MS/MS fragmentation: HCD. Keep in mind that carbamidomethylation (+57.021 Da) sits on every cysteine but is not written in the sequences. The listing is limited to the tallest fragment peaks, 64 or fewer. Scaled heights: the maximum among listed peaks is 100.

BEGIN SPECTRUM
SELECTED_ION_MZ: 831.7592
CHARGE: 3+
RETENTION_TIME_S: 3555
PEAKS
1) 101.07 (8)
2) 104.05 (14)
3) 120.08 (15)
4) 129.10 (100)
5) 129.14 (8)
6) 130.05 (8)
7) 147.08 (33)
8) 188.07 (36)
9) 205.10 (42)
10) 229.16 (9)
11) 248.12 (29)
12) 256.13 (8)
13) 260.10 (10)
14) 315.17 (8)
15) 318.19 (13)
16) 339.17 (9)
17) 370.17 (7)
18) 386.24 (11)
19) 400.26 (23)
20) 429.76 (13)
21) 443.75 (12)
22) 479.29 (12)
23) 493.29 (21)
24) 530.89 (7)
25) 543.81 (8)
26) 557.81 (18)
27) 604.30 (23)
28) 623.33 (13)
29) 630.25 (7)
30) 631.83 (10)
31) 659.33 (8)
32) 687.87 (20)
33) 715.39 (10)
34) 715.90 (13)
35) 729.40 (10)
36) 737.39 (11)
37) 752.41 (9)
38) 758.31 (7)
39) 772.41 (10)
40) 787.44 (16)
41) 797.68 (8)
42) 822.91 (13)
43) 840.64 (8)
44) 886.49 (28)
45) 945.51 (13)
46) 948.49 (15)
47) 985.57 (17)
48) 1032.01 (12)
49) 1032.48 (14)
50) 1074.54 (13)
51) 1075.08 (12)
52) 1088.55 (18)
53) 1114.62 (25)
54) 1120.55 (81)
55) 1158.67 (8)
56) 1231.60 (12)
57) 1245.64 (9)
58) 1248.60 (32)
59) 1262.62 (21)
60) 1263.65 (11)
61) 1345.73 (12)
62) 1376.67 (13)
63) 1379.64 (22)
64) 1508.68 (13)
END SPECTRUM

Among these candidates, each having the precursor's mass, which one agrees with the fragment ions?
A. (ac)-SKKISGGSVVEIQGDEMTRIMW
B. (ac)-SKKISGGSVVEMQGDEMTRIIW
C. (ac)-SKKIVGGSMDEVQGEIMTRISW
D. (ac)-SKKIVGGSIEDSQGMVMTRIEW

B, i.e. (ac)-SKKISGGSVVEMQGDEMTRIIW. b and y ions matched to peaks: 12 for A, 20 for B, 3 for C and 3 for D.

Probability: 90%
Fragment ions: 205.10 -> y1+ | 318.19 -> y2+ | 948.49 -> y7+ | 1120.55 -> y9+ | 1248.60 -> y10+ | 1379.64 -> y11+ | 1508.68 -> y12+ | 130.05 -> b1+ | 386.24 -> b3+ | 787.44 -> b8+ | 886.49 -> b9+ | 443.75 -> b9++ | 985.57 -> b10+ | 493.29 -> b10++ | 1114.62 -> b11+ | 557.81 -> b11++ | 1245.64 -> b12+ | 623.33 -> b12++ | 1032.01 -> b19++ | 1088.55 -> b20++ | 1231.60 -> y10-NH3+ | 260.10 -> MQ internal | 101.07 -> imm. Q | 104.05 -> imm. M